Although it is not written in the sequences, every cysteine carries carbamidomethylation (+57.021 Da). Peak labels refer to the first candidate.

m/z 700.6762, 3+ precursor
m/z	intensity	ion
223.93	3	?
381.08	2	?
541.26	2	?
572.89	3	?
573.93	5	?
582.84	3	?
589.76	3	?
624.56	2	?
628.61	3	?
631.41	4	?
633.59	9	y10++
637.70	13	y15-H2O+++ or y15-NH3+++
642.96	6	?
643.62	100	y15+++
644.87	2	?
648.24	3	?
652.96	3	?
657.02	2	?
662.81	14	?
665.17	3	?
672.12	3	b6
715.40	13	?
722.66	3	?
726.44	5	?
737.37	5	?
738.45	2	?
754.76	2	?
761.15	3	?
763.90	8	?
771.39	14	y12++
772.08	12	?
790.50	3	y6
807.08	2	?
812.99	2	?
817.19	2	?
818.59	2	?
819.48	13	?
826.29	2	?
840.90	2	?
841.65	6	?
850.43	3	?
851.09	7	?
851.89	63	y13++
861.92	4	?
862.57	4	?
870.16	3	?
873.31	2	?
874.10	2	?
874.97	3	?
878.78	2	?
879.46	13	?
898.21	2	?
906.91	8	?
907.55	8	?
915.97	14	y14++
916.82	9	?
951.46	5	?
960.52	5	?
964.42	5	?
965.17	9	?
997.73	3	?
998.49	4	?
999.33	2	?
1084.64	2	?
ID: DGPECLYSFLKKFGYIY (confidence 0.99)
Formula: C101H142N20O27S | Monoisotopic mass: 2099.0074 Da | Matched intensity: 47% | Bond coverage: 7 of 16 | Source protein: Glucose-6-phosphate 1-dehydrogenase (zwf1, O00091)

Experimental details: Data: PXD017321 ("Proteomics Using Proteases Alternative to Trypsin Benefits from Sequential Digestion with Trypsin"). The biological source of the sample is Schizosaccharomyces pombe OY26. The sample: strain: oy26; material: whole cell lysate; extract: in-gel digest with AspN. The digesting enzyme was Asp-N. Spectra were recorded on LTQ Orbitrap Elite using CID fragmentation. Fragment tolerance: 0.5 m/z.